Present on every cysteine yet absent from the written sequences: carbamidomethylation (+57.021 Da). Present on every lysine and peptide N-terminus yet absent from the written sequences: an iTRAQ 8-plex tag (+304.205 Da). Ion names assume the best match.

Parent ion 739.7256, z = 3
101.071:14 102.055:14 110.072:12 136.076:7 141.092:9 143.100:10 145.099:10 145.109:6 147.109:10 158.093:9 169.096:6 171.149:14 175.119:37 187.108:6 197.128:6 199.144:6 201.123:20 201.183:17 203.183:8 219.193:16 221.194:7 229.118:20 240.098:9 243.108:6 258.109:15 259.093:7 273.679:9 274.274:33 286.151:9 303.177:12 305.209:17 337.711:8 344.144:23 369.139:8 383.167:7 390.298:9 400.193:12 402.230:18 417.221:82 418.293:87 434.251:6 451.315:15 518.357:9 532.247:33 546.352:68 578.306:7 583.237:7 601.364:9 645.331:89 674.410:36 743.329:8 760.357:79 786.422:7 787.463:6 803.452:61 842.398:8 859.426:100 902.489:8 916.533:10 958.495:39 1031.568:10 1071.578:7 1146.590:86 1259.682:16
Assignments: 101.07 (Imm-Q), 102.06 (Imm-E), 158.09 (y1-NH3), 171.15 (VV-CO internal), 175.12 (y1), 199.14 (VV internal), 201.12 (LD-CO internal), 229.12 (LD internal), 240.10 (QE-H2O internal), 243.11 (NQ internal), 258.11 (QE internal), 286.15 (y2-NH3), 303.18 (y2), 344.14 (LDD internal), 390.30 (a1), 400.19 (y3-NH3), 417.22 (y3), 418.29 (b1), 518.36 (a2), 532.25 (y4), 546.35 (b2), 645.33 (y5), 674.41 (b3), 743.33 (y6-NH3), 760.36 (y6), 786.42 (b4-NH3), 803.45 (b4), 842.40 (y7-NH3), 859.43 (y7), 916.53 (b5), 958.50 (y8), 1031.57 (b6), 1071.58 (y9), 1146.59 (b7), 1259.68 (b8)
Candidate peptides:
* LQQELDDLVVDLDNQR [confident]
Mods: only the fixed ones | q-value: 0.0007 | Protein: Myosin-11 (MYH11, P35749) | Residues the ladder does not order: none

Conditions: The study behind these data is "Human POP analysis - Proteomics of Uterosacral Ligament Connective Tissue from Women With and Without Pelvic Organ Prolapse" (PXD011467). The biological source of the sample is Homo sapiens. Conditions of this sample: material: uterosacral ligament connective tissue. Enzymatic digestion was performed using trypsin. Mass spectrometer used: Q Exactive.